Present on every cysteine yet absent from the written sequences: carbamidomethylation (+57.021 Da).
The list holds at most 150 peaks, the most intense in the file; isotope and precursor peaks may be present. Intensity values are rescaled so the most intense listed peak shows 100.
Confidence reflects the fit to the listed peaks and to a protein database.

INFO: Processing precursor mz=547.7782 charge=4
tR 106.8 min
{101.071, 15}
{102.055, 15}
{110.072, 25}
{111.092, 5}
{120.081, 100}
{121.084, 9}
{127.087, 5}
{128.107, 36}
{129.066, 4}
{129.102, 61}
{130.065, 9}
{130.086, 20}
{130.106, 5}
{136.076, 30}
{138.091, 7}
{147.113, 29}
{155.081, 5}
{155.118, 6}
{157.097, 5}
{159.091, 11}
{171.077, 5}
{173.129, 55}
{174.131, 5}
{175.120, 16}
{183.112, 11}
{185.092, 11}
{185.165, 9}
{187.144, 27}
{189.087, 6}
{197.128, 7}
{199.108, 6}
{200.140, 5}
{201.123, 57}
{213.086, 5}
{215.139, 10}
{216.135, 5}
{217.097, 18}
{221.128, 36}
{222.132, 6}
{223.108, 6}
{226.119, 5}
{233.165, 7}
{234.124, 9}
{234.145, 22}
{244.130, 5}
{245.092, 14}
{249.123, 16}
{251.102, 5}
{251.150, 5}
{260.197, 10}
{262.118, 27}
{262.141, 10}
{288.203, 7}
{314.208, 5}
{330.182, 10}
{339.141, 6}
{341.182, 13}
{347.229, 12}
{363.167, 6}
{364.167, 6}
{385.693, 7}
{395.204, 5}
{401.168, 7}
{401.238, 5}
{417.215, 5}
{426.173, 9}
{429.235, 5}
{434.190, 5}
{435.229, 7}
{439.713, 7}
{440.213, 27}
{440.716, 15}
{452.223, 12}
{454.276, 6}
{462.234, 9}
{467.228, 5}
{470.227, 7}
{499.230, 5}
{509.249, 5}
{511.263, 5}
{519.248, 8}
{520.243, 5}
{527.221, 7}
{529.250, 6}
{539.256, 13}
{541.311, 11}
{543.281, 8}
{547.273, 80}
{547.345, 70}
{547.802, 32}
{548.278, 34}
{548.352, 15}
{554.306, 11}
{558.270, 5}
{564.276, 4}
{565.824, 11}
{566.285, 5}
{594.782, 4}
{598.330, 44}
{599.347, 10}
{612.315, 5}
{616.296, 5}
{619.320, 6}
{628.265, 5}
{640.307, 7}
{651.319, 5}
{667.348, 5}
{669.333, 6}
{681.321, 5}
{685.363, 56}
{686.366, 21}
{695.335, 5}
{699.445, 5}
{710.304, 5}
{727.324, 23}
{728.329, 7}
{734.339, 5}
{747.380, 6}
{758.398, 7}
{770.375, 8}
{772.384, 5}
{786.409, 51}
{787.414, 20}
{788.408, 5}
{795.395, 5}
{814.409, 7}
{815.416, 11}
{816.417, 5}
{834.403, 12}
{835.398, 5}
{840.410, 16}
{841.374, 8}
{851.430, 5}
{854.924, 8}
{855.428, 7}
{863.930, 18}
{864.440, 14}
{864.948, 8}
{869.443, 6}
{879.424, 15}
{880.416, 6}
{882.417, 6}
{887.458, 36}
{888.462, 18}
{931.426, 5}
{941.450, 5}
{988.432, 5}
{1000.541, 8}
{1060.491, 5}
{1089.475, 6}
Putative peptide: VTFNPDKEEQLTTSGSGHIK
Conf.: confident
Also possible: n/a
Modified residues: none | Formula: C94H150N26O34 | Monoisotopic mass: 2187.0808 Da | Precursor error: +1.3 ppm | Matched intensity: 52% | Species: Homo sapiens | Order taken from the database: V1-T2, F3-N4, P5-E9, G17-H18
What each peak is:
mz,ion
147.113,y1
260.197,y2
454.276,y4
541.311,y5
598.330,y6
685.363,y7
786.409,y8
887.458,y9
1000.541,y10
863.930,y16^2
201.123,b2
462.234,b4
1060.491,b9
594.782,b10^2
651.319,b11^2
129.102,y1-18
130.086,y1-17
667.348,y7-18
869.443,y9-18
435.229,y9-18^2
854.924,y16-18^2
183.112,b2-18
330.182,b3-18
173.129,a2
171.077,internal TS-18
185.092,internal PD-28
187.144,internal LT-28
189.087,internal TS
197.128,internal LT-18
213.086,internal PD
215.139,internal LT
216.135,internal DK-28
221.128,internal TF-28
234.124,internal FN-28
244.130,internal DK
249.123,internal TF
251.150,internal HI
262.118,internal FN
339.141,internal GSGH
341.182,internal PDK
363.167,internal TFN
395.204,internal SGHI
470.227,internal PDKE
727.324,internal PDKEEQ
101.071,imm(Q)
102.055,imm(E)
110.072,imm(H)
120.081,imm(F)
121.084,imm(F)+i
130.106,y1-18+i
174.131,a2+i
222.132,internal TF-28+i
686.366,y7+i
728.329,internal PDKEEQ+i
787.414,y8+i
855.428,y16-18^2+i
888.462,y9+i

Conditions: The material is from Homo sapiens. Sample details: material: ejaculated spermatozoa. The peptides result from digestion with trypsin. The spectra were recorded with HCD fragmentation.